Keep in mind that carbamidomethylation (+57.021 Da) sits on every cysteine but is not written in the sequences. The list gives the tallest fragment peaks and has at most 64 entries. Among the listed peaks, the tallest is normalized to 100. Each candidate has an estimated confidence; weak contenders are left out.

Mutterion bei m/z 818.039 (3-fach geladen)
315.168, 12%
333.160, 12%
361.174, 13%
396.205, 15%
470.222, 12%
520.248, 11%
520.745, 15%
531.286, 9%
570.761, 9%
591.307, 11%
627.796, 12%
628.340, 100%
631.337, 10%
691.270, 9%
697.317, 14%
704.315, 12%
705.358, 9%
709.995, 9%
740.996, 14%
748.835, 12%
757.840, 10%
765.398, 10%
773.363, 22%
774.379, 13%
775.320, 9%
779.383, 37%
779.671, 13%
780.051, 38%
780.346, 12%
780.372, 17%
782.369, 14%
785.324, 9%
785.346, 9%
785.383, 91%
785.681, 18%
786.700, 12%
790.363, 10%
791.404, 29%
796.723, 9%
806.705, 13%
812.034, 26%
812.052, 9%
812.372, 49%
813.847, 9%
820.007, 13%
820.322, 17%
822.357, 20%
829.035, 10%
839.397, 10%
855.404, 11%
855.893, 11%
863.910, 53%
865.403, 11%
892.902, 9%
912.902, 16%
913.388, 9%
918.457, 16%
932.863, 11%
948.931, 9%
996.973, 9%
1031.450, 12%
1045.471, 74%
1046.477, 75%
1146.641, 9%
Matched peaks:
531.286: y5+
628.340: y6+
791.404: y7+
396.205: y7++
520.248: y9++
570.761: y10++
627.796: y12++
591.307: b5+
705.358: b6+
918.457: b8+
757.840: b14++
912.902: b16++
1046.477: b19++
774.379: y7-NH3+
748.835: b14-H2O++
782.369: b15-H3PO4++
822.357: b15-H2O++
863.910: b16-H3PO4++
785.383: precursor-H3PO4+++
812.034: precursor-H2O+++
812.372: precursor-NH3+++
Best match: KDLYANNVLS[+79.9663]GGTTM[+15.9949]YPGIADR
How sure: likely
Not ruled out: KDLYANNVLSGGT[+79.9663]TM[+15.9949]YPGIADR - long shot
Localization is not certain.
Measured neutral mass: 2451.095 Da

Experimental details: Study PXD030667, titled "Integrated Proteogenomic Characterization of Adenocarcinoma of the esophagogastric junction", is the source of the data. Species sampled: Homo sapiens. Proteogenomic study of adenocarcinoma of the esophagogastric junction (AEG), profiling the proteome and phosphoproteome of tumor tissues and paired normal adjacent tissues from 103 untreated patients. Tumor versus normal differences and proteomic subtypes of tumors were examined. The digestion used trypsin. Run on autoflex.